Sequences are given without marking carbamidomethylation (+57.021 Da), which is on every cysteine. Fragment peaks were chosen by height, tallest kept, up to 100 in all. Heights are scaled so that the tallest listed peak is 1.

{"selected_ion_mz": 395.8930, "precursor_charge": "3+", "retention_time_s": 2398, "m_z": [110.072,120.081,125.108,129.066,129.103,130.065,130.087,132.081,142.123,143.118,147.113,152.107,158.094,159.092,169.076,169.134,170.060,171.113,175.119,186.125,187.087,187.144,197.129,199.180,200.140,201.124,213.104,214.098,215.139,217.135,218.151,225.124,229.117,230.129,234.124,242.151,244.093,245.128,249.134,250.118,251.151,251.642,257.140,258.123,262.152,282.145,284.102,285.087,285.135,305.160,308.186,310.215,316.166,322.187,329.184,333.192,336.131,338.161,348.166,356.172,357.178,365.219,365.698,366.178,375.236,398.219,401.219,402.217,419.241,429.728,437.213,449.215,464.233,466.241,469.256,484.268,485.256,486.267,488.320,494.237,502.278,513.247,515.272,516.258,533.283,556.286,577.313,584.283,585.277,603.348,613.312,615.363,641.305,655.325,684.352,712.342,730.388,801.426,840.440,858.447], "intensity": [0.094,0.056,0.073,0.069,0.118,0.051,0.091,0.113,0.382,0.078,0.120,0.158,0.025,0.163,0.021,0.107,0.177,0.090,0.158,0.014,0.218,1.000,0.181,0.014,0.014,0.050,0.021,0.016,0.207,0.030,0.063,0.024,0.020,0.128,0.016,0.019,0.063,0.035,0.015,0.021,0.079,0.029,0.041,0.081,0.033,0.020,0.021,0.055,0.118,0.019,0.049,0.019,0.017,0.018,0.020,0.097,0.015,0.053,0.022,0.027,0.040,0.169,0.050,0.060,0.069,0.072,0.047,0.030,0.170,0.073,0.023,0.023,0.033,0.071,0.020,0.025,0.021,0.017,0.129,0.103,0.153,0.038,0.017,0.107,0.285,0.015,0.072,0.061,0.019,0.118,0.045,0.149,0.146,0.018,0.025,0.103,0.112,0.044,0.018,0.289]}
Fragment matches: {"110.07": "immonium H", "120.08": "immonium F", "129.10": "y1-H2O", "130.09": "y1-NH3", "147.11": "y1", "187.14": "a2", "197.13": "b2-H2O", "200.14": "y2-H2O", "201.12": "y2-NH3", "215.14": "b2", "218.15": "y2", "242.15": "internal-IGA", "244.09": "internal-GAD", "251.64": "y4^2", "308.19": "y5^2", "310.22": "b3-H2O", "356.17": "internal-HFA", "357.18": "internal-IGAD", "365.22": "y3", "365.70": "y6^2", "366.18": "internal-DLH", "398.22": "internal-LHF", "401.22": "y7^2", "429.73": "y8^2", "437.21": "internal-ADLH", "469.26": "internal-LHFA", "484.27": "y4-H2O", "485.26": "y4-NH3", "486.27": "y9^2", "502.28": "y4", "513.25": "internal-DLHF", "615.36": "y5", "730.39": "y6", "801.43": "y7", "840.44": "y8-H2O", "858.45": "y8"}
Match: LTIGADLHFAK (secure, 99%)
Mods: none; Molecular formula: C55H88N14O15; Intensity explained: 44%; Protein match: Phospholipid transfer protein (PLTP, P55058); Order taken from the database: L1-T2

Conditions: Organism: Homo sapiens. The fragmentation method was HCD.